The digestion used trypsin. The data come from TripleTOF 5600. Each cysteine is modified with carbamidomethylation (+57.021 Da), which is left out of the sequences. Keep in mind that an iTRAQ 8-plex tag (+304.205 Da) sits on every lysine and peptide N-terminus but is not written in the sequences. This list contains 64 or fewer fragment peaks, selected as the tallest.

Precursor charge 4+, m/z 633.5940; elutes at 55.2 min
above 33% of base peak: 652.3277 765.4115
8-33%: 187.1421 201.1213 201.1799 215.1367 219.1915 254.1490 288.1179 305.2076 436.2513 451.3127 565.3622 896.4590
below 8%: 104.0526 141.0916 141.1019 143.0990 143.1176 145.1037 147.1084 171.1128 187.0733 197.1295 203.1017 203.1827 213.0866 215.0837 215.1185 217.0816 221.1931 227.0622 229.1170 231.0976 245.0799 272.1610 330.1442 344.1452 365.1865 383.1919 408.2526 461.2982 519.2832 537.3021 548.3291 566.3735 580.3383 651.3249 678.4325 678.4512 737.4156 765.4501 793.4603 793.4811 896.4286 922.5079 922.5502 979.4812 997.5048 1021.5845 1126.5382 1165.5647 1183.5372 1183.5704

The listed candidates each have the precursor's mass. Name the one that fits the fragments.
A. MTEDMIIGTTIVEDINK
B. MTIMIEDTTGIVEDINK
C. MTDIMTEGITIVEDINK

(C)
Compare the matched b and y ions: 8 for A, 8 for B and 14 for C.

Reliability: confident, 99%
Interpreted peaks: {"104.0526": "Imm-M", "143.1176": "int(GI-CO)", "171.1128": "int(GI)", "187.0733": "int(EG)", "203.1017": "int(TE-CO)", "213.0866": "int(TE-H2O)", "217.0816": "int(TD)", "229.1170": "int(DI)", "231.0976": "int(TE)", "254.1490": "int(GIT-H2O)", "272.1610": "int(GIT)", "288.1179": "int(TEG)", "344.1452": "int(VED)", "408.2526": "a1", "436.2513": "b1", "451.3127": "y1", "519.2832": "b2-H2O", "537.3021": "b2", "548.3291": "y2-NH3", "565.3622": "y2", "652.3277": "b3", "678.4512": "y3", "737.4156": "a4", "765.4115": "b4", "793.4811": "y4", "896.4590": "b5", "922.5079": "y5", "979.4812": "b6-H2O", "997.5048": "b6", "1021.5845": "y6", "1126.5382": "b7", "1165.5647": "b8-H2O", "1183.5704": "b8"}